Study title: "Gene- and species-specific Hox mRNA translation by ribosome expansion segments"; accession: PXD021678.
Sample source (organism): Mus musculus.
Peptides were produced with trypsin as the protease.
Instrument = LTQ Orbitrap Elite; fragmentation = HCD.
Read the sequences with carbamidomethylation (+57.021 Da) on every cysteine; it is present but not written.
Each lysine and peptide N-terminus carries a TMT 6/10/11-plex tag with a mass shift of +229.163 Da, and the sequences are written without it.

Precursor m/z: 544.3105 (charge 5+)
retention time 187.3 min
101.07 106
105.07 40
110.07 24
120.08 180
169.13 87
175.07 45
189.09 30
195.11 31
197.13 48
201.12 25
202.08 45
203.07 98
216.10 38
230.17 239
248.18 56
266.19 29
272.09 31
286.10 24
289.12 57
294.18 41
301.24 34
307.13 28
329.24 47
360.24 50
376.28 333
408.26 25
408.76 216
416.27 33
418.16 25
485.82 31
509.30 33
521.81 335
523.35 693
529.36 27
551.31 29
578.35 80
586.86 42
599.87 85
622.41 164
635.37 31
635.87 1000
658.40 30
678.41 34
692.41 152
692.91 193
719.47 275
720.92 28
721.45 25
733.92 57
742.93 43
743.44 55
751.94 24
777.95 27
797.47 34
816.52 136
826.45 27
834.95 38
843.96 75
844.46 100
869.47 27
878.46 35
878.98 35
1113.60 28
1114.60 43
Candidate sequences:
1. VSLERLDLDLTSDSQPPVFK, 99%
PTMs: only the fixed ones
Molecular formula: C116[13C]8H203N27[15N]2O38
Precursor mass error: +4.0 ppm
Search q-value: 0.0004
Observed mass: 2716.516 Da
Ions assigned: 101.07 imm Q; 120.08 imm F; 169.13 int(PV-CO); 175.07 int(SD-CO); 189.09 int(TS); 195.11 int(PP); 197.13 int(PV); 201.12 int(SL); 203.07 int(SD); 216.10 int(SQ); 230.17 cleaved tag; 294.18 int(PPV); 301.24 a1; 329.24 b1; 360.24 y4++; 376.28 y1; 408.76 y5++; 416.27 b2; 418.16 int(SDSQ); 521.81 b7++; 523.35 y2; 529.36 b3; 578.35 b8++; 622.41 y3; 635.87 b9++; 658.40 b4; 692.41 b10++; 692.91 b10++ isotope; 719.47 y4; 733.92 b11-H2O++; 742.93 b11++; 797.47 b5-NH3; 816.52 y5; 834.95 b13-H2O++; 843.96 b13++; 844.46 b13++ isotope; 878.46 b14-H2O++